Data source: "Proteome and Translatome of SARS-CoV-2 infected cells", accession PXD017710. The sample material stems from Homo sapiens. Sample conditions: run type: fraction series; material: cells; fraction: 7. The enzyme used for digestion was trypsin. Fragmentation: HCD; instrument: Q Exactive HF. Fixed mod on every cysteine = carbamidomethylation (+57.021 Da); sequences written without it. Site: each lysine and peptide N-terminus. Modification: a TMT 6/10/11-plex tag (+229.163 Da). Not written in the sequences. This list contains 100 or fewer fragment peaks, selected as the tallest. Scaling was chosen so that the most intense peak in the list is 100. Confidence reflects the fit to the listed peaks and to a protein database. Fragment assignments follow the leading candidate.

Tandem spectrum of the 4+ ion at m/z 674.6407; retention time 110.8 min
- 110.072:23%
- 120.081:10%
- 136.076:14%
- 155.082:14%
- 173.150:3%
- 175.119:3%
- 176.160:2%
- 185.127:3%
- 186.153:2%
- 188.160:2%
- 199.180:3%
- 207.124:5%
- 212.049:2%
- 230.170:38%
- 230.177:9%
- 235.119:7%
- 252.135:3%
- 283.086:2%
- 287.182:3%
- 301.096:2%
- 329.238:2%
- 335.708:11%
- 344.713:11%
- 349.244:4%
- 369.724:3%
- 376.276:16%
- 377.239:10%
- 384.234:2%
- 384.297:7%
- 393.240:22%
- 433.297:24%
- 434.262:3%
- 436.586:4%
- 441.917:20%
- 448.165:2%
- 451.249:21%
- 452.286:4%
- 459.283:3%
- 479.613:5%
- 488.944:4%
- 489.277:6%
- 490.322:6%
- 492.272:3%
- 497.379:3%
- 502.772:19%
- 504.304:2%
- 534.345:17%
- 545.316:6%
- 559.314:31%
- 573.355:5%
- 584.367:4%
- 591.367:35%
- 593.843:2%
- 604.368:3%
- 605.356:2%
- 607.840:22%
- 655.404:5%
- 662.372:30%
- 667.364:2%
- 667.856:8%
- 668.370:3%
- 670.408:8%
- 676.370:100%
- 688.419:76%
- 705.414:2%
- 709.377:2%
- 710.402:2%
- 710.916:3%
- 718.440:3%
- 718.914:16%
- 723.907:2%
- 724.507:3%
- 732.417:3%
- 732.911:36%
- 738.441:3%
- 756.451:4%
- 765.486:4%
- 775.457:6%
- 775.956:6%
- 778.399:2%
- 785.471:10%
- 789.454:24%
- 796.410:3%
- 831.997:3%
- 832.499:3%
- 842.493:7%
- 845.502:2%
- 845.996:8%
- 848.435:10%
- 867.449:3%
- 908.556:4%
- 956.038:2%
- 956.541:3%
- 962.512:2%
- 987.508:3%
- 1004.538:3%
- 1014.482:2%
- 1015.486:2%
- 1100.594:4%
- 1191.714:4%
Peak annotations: 376.276: y1; 433.297: y2; 534.345: y3; 591.367: y4; 688.419: y5; 344.713: y5^2+; 785.471: y6; 393.240: y6^2+; 842.493: y7; 377.239: b1; 490.322: b2; 604.368: b3; 848.435: b5; 1004.538: b6; 502.772: b6^2+; 559.314: b7^2+; 607.840: b8^2+; 676.370: b9^2+; 451.249: b9^3+; 732.911: b10^2+; 488.944: b10^3+; 789.454: b11^2+; 845.996: b12^2+; 956.038: b14^2+; 573.355: y4-H2O; 287.182: y4-H2O^2+; 670.408: y5-H2O; 335.708: y5-H2O^2+; 384.234: y6-H2O^2+; 987.508: b6-NH3; 1100.594: b7-NH3; 667.364: b9-H2O^2+; 667.856: b9-NH3^2+; 723.907: b10-H2O^2+; 349.244: a1; 155.082: internal GP; 207.124: internal PH-CO; 235.119: internal PH; 252.135: internal GPP; 504.304: internal RLPH; 110.072: Imm-H; 120.081: Imm-F; 136.076: Imm-Y; 230.170: tag ion; 489.277: b10^3+ isotope; 956.541: b14^2+ isotope
Assignment: FINEDRLPHLLLYGPPGTGK (almost certain, 99%)
PTMs: only the fixed ones
Matched intensity: 75%
Backbone bonds with an ion: 18 of 19
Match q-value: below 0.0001
Source protein: Replication factor C subunit 5 (RFC5, P40937)
Residues: 47-66
Taxon: Homo sapiens
Order not shown by the fragments: E4-D5